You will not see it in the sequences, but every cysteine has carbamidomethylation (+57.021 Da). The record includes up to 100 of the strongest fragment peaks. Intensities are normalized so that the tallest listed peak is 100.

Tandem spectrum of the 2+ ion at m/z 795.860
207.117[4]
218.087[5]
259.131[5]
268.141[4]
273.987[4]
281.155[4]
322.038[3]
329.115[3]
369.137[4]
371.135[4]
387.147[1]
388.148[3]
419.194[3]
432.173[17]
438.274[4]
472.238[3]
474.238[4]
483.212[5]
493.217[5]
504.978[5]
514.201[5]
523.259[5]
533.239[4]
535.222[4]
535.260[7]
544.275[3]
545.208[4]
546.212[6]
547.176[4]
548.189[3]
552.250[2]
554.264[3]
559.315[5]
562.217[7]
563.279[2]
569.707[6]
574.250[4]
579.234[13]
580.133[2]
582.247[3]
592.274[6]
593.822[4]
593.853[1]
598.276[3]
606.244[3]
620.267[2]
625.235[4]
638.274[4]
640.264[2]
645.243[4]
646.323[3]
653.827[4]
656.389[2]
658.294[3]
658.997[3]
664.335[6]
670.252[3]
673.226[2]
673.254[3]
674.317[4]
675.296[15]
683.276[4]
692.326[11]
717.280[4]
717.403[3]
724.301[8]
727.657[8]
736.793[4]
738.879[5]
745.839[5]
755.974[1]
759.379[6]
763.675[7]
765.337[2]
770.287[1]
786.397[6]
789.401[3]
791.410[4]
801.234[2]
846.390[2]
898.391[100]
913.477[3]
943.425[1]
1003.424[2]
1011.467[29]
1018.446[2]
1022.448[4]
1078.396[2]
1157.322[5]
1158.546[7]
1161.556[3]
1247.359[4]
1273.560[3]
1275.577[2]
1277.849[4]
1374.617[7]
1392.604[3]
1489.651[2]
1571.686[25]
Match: TNTDFLPYN(deam)GDGFK picked at isotope +1, probability 0.90
Modified residues: deamidation on N9
Chemical formula: C72H100N16O25
Calculated monoisotopic mass: 1588.7046 Da
Intensity explained: 40%
Assignments: 523.259 (y(5)) | 638.274 (y(6)) | 898.391 (y(8)) | 1011.467 (y(9)) | 1158.546 (y(10)) | 1273.560 (y(11)) | 1374.617 (y(12)) | 432.173 (b(4)) | 579.234 (b(5)) | 692.326 (b(6)) | 620.267 (y(6)-H2O) | 562.217 (b(5)-NH3) | 674.317 (b(6)-H2O) | 675.296 (b(6)-NH3)

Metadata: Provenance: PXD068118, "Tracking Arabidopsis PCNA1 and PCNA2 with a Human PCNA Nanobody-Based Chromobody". Organism(s): Arabidopsis thaliana. The sample: material: flower buds; treatment: pull-down with RFP-Trap; extract: formaldehyde cross-linked RFP-Trap immunoprecipitate. Peptides were produced with trypsin as the protease. Mass spectrometer used: timsTOF Pro 2.